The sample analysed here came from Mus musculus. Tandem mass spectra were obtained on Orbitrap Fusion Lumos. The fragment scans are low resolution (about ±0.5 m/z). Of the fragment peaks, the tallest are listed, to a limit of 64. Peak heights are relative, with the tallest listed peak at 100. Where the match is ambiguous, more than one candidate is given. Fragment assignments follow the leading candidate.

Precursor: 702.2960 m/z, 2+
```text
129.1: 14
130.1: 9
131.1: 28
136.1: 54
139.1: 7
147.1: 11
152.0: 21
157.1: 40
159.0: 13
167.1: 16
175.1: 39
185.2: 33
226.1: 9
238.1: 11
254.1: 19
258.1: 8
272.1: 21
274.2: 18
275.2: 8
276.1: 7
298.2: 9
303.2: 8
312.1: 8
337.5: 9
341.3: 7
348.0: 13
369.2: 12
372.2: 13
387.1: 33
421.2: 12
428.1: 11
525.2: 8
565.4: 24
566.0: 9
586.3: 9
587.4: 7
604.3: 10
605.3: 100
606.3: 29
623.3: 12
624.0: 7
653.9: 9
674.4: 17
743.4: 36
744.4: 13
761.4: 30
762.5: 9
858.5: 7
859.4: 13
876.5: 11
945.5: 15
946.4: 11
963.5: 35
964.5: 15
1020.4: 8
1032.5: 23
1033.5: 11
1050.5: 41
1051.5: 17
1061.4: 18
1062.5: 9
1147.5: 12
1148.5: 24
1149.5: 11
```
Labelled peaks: 605.3 [y5], 1050.5 [y10-H3PO4], 157.1 [y1-H2O], 175.1 [y1], 963.5 [y9-H3PO4], 387.1 [y6²⁺], 761.4 [y7-H3PO4], 606.3 [y5 iso1], 131.1 [a2], 1148.5 [y10], 1032.5 [b11-H3PO4], 1061.4 [y9], 274.2 [y2], 1051.5 [y10-H3PO4 iso1], 674.4 [y6-H3PO4], 964.5 [y9-H3PO4 iso1], 859.4 [y7], 159.0 [b2], 623.3 [y11²⁺], 421.2 [y3], 1147.5 [y11-H3PO4], 1033.5 [b11-H3PO4 iso1], 238.1 [b3-H2O], 1149.5 [y10 iso1], 876.5 [y8-H3PO4], 604.3 [a7], 762.5 [y7-H3PO4 iso1], 1062.5 [y9 iso1]
Suggested sequence: SAPSSDSS[Phospho]PSFVR
Estimated confidence: fairly high, 95%
Next best: SAPSSDS[Phospho]SPSFVR (very low, 5%)
The fragments leave the site open.
Molecular formula: C55H87N16O25P
Monoisotopic mass: 1402.5766 Da
Mass error: +0.6 ppm
Protein's organism: Mus musculus
Neutral mass: 1402.577 Da